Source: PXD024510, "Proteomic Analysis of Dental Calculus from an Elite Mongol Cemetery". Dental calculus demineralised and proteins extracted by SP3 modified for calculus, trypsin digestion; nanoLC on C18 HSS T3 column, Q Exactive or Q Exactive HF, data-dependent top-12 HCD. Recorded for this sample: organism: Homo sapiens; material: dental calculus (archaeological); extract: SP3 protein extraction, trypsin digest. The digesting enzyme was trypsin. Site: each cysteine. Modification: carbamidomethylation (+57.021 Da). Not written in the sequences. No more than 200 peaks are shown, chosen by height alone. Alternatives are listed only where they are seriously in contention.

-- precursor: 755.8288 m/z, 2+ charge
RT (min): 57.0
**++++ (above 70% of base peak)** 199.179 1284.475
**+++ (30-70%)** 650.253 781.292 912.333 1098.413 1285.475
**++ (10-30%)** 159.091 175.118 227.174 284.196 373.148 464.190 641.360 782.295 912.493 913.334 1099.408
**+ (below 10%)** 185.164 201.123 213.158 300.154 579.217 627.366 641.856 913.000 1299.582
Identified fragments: {"175.118": "y1 +R", "464.190": "y3 +CE", "579.217": "y4 +D", "650.253": "y5 +A", "781.292": "y6 +M", "912.333": "y7 +M", "1098.413": "y8 +W", "1284.475": "y10 +GE", "227.174": "b2 +LI", "284.196": "b3 +G", "199.179": "a2", "300.154": "internal-IGE", "373.148": "internal-GEW", "159.091": "immonium W", "782.295": "y6 isotope", "913.334": "y7 isotope", "1099.408": "y8 isotope", "1285.475": "y10 isotope"}
Plausible peptides:
#1 LIGEWMMADCER, near certain, 99%
Modifications: only the fixed ones
Formula: C63H99N17O20S3
Calculated monoisotopic mass: 1509.6414 Da
Precursor mass error: +1.1 ppm
Explained intensity: 88%
Backbone bonds with an ion: 9 of 11
Observed mass: 1509.643 Da
Residues the ladder does not order: C10-E11